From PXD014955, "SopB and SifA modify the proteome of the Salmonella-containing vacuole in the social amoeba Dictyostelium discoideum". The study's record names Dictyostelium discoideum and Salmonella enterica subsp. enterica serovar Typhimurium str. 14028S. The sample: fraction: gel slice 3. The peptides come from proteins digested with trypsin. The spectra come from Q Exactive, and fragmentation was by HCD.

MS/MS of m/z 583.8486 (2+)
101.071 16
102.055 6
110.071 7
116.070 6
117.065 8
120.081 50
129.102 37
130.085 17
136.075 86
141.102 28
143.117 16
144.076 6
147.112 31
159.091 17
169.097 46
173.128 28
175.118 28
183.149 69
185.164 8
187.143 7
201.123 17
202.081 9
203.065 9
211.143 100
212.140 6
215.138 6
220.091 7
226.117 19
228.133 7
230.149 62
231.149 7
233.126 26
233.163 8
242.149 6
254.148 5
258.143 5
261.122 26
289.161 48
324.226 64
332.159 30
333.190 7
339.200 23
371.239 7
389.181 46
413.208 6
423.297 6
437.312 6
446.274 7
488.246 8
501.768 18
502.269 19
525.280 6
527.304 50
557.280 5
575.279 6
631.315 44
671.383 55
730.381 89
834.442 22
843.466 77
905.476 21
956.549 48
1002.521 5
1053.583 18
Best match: IPLIVNIDNR
Estimated confidence: 99%
Modified residues: none
Formula: C52H91N15O15
Share of listed intensity explained: 40%
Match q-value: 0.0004
Source protein: Dynein heavy chain, cytoplasmic (dhcA, P34036)
Species: Dictyostelium discoideum
Precursor neutral mass: 1165.683 Da
Order taken from the database: N6-D8
Peak annotations:
175.118,y1 +R
289.161,y2 +N
631.315,y5 +NID
730.381,y6 +V
843.466,y7 +I
956.549,y8 +L
527.304,y9++ +P
211.143,b2 +IP
324.226,b3 +L
437.312,b4 +I
183.149,a2
423.297,internal PLIV